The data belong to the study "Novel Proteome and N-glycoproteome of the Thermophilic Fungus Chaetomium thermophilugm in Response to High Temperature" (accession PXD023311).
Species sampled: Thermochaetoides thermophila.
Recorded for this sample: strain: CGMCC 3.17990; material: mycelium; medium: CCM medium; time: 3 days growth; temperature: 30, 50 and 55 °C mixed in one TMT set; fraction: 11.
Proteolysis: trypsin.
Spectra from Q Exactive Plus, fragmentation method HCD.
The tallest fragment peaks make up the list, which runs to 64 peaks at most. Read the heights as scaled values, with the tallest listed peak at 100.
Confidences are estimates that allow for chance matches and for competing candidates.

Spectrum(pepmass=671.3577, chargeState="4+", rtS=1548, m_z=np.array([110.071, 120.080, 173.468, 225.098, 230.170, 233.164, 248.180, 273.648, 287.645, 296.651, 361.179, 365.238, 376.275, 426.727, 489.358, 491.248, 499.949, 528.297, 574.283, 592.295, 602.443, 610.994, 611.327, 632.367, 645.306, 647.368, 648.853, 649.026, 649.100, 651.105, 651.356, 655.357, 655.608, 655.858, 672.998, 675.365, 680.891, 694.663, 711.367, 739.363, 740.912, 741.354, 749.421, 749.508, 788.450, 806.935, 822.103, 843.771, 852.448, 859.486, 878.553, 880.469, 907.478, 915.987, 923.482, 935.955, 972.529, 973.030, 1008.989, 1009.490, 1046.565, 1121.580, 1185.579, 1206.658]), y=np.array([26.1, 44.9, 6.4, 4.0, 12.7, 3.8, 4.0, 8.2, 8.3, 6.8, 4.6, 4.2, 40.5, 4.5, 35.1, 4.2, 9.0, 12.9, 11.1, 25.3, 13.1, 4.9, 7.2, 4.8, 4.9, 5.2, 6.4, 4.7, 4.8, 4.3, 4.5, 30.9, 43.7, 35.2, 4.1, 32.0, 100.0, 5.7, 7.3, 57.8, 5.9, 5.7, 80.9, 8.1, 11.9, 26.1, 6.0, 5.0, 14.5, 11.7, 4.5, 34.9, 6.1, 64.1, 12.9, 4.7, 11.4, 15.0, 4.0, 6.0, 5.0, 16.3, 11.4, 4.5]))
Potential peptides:
1. [+229.1629]-GM[+15.9949]GTFIAFDHPNRDEFLIK[+229.1629]	99%
Modified residues: a TMT 6/10/11-plex tag on the N-terminus, oxidation on M2 and a TMT 6/10/11-plex tag on K19
Formula: C117[13C]8H190N28[15N]2O33S
Calculated monoisotopic mass: 2681.4041 Da
Precursor error: -0.9 ppm
Intensity explained: 87%
Bond coverage: 14 of 18
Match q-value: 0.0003
Protein: 4-aminobutyrate aminotransferase (CTHT_0025770, G0S677)
Order not fixed by the main ion series: G1-G3, N12-D14
Peak annotations:
680.891: y9(2+)
749.421: y10(2+)
915.987: y13(2+)
739.363: b5
120.080: F immonium
655.608: prec-64(4+) 13C
376.275: y1
655.858: prec-64(4+) 13C2
489.358: y2
880.469: y12(2+)
675.365: b5-64
655.357: prec-64(4+)
110.071: H immonium
806.935: y11(2+)
592.295: b4
1121.580: b9-64
973.030: y14(2+) 13C
852.448: b6
602.443: y3
528.297: b4-64
923.482: b7
230.170: tag ion
788.450: b6-64
859.486: b7-64
972.529: y14(2+)
1185.579: b9
574.283: b4-18
499.949: y10(3+)
749.508: y4
711.367: a5
611.327: y13(3+) 13C
907.478: y13-17(2+)
740.912: y10-17(2+)
610.994: y13(3+)
645.306: b15(3+)
632.367: y8(2+)
878.553: y5
491.248: b3